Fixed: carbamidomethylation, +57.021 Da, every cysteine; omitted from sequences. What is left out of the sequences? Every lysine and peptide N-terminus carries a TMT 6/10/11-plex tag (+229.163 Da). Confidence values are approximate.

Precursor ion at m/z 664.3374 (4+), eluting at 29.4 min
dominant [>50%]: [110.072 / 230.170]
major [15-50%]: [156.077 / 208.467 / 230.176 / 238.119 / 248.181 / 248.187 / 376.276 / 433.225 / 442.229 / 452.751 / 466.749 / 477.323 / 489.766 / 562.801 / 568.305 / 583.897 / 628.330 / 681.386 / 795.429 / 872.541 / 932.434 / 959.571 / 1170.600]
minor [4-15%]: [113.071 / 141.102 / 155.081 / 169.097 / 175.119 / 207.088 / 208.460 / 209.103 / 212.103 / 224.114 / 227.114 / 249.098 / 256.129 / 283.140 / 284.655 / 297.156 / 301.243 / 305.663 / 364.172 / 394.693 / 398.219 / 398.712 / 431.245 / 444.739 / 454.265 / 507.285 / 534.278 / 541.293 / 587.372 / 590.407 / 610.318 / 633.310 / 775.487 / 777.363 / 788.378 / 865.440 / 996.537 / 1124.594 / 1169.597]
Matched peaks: 156.077 [y1 +H]; 227.114 [y2 +A]; 364.172 [y3 +H]; 788.378 [y7]; 394.693 [y7++]; 932.434 [y9 +GS]; 454.265 [b2 +SH]; 541.293 [b3 +S]; 628.330 [b4 +S]; 398.712 [b6++ +PA]; 442.229 [b7++ +S]; 996.537 [b8 +L]; 1124.594 [b9 +Q]; 562.801 [b9++]; 209.103 [y2-H2O]; 610.318 [b4-H2O]; 305.663 [b4-H2O++]; 865.440 [b7-H2O]; 433.225 [b7-H2O++]; 489.766 [b8-H2O++]; 238.119 [int(SPA-H2O)]; 256.129 [int(SPA)]; 297.156 [int(PAQ)]; 633.310 [int(PAQQHA)]; 110.072 [imm H]; 230.170 [whole tag]
Leading candidate: SHSSPASLQLGTGAGAAGSPAQQHAH (prob. 90%)
Chemical formula: C108[13C]4H177N36[15N]O38
Calculated monoisotopic mass: 2653.3160 Da
Bond coverage: 12 of 25
Protein match: WW domain-containing transcription regulator protein 1 (WWTR1, Q9GZV5)
Location: 87-112
Species: Homo sapiens

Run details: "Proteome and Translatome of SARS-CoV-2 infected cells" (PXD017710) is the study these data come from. Taxonomy: Homo sapiens. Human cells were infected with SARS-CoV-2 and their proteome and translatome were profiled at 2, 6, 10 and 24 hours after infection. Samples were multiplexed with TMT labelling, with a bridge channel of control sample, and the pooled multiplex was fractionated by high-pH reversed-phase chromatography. Conditions of this sample: run type: fraction series; material: cells; fraction: 8. The peptides come from proteins digested with trypsin. Fragmentation by HCD; spectra measured on Q Exactive HF.